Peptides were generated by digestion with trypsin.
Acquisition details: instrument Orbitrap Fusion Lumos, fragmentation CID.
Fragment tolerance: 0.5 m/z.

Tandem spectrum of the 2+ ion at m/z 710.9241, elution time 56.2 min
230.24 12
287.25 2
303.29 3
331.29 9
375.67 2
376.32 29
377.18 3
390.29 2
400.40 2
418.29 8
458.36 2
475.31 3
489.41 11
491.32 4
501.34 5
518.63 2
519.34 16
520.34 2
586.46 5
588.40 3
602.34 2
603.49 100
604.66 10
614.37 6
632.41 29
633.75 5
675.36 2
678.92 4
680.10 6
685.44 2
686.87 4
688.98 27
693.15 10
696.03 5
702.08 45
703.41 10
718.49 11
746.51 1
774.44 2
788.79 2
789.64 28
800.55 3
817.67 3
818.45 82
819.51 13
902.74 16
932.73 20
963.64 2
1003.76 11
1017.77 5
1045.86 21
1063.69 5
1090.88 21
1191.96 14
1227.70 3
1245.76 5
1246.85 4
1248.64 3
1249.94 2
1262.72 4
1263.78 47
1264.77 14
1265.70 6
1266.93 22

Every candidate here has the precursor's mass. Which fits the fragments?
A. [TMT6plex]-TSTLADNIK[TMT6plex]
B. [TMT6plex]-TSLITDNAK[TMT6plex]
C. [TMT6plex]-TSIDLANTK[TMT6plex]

Answer: A

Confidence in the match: confident
Interpreted peaks: 376.32 [y1]; 489.41 [y2]; 603.49 [y3]; 718.49 [y4]; 789.64 [y5]; 902.74 [y6]; 1003.76 [y7]; 1090.88 [y8]; 331.29 [b1]; 418.29 [b2]; 519.34 [b3]; 632.41 [b4]; 703.41 [b5]; 818.45 [b6]; 932.73 [b7]; 1045.86 [b8]; 586.46 [y3-NH3]; 400.40 [b2-H2O]; 501.34 [b3-H2O]; 614.37 [b4-H2O]; 685.44 [b5-H2O]; 800.55 [b6-H2O]; 303.29 [a1]; 390.29 [a2]; 491.32 [a3]; 702.08 [precursor-H2O^2]; 377.18 [y1+i]; 520.34 [b3+i]; 604.66 [y3+i]; 819.51 [b6+i]